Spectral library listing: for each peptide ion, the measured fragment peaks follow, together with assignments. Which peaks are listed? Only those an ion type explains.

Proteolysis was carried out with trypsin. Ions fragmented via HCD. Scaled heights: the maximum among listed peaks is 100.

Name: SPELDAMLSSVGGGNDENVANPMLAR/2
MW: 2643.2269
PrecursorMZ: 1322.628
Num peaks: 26
227.103 14 int. PE
314.135 28 b3
340.186 16 int. PEL
359.240 13 y3
542.245 24 b5
587.334 69 y5
595.276 13 b6-H2O
613.286 39 b6
701.373 29 y6
726.318 17 b7-H2O
744.325 30 b7
772.410 35 y7
857.412 18 b8
926.421 13 b9-H2O
985.518 18 y9
1114.566 14 y10
1400.661 18 y13
1401.665 21 y13 iso1
1457.691 34 y14
1514.705 100 y15
1613.765 24 y16
1700.792 38 y17
1787.839 71 y18
1900.922 25 y19
1901.918 35 y19 iso1
2031.969 16 y20
Match confidence: near certain, 99%

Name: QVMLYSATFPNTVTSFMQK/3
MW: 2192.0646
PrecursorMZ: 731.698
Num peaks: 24
200.140 39 a2
212.104 60 int. PN
228.135 29 b2
258.144 26 y2-NH3
275.172 21 y2
295.140 27 int. PNT-H2O
313.151 42 int. PNT
342.147 32 b3-NH3
359.173 39 b3
406.214 27 y3
455.232 27 b4-NH3
472.259 23 b4
553.286 22 y4
567.784 19 y10-H2O^2+
568.286 23 y10-H2O^2+ iso1
576.793 28 y10^2+
640.315 38 y5
741.362 100 y6
840.428 36 y7
876.426 22 b8-H2O
941.478 42 y8
1055.527 40 y9
1135.556 32 y10-NH3
1152.573 80 y10
Match confidence: near certain, 99%

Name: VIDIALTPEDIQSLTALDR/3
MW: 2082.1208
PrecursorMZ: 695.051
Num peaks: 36
173.129 18 int. SL-CO
175.120 41 y1
185.129 15 int. IA
185.165 39 a2
199.108 13 int. TP
201.124 34 int. SL
213.160 22 b2
215.139 13 int. LT
227.102 17 int. PE
229.118 24 int. ID
290.146 9 y2
300.156 32 int. DIA
328.187 53 b3
342.130 62 int. PED
403.231 13 y3
413.238 21 int. IDIA
443.178 18 int. TPED
443.244 10 y8-H2O^2+
455.214 14 int. PEDI
474.268 38 y4
512.309 30 b5
575.316 89 y5
583.272 16 int. PEDIQ
625.394 11 b6
679.352 22 y12^2+
688.401 34 y6
726.435 13 b7
729.875 10 y13^2+
775.433 100 y7
885.476 10 y8-H2O
886.470 19 y8-NH3
903.491 57 y8
1016.575 13 y9
1131.601 23 y10
1260.644 10 y11
1357.699 29 y12
Match confidence: near certain, 99%

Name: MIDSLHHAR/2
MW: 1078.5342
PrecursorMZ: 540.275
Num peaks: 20
86.097 47 Imm-L/I
104.053 49 Imm-M
110.072 86 Imm-H
175.119 32 y1
209.104 11 int. HA
217.137 100 a2
245.132 15 b2
246.156 13 y2
251.151 8 int. LH
260.639 12 y4^2+
360.158 9 b3
360.697 8 y6^2+
383.216 34 y3
418.211 10 y7^2+
474.754 10 y8^2+
520.271 35 y4
633.360 12 y5
720.387 30 y6
835.419 57 y7
948.498 10 y8
Match confidence: near certain, 99%